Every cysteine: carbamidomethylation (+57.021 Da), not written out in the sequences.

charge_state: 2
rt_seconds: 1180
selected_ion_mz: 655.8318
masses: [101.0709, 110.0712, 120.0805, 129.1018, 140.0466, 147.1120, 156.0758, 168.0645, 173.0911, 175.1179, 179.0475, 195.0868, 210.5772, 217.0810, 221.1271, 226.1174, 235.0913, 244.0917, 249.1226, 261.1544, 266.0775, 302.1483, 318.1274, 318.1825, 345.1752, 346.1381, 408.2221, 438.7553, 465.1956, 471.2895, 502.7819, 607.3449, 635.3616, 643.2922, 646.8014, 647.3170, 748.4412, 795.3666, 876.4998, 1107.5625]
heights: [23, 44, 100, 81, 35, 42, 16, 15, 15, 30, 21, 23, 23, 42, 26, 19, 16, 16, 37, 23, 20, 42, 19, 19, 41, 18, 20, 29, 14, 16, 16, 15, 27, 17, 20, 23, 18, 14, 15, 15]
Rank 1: REIVHLQAGQC [firm]
Modified residues: only the fixed ones | Chemical formula: C54H91N19O17S | Precursor mass error: -5.4 ppm | Share of listed intensity explained: 22% | Bond coverage: 5 of 10 | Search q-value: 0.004 | Neutral mass: 1309.649 Da | Order taken from the database: R1-H5, A8-G9
What each peak is: 101.0709 is imm Q, 110.0712 is imm H, 179.0475 is y1, 318.1825 is b5++, 438.7553 is b7++, 502.7819 is b9++, 635.3616 is b5, 647.3170 is p-NH3++, 748.4412 is b6, 876.4998 is b7

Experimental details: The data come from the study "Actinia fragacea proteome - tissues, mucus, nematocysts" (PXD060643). organism=Actinia fragacea. Conditions of this sample: extract: SDT buffer protein extract, trypsin digest. Protein cleavage by trypsin. Spectra were acquired by HCD fragmentation; the instrument was Q Exactive HF.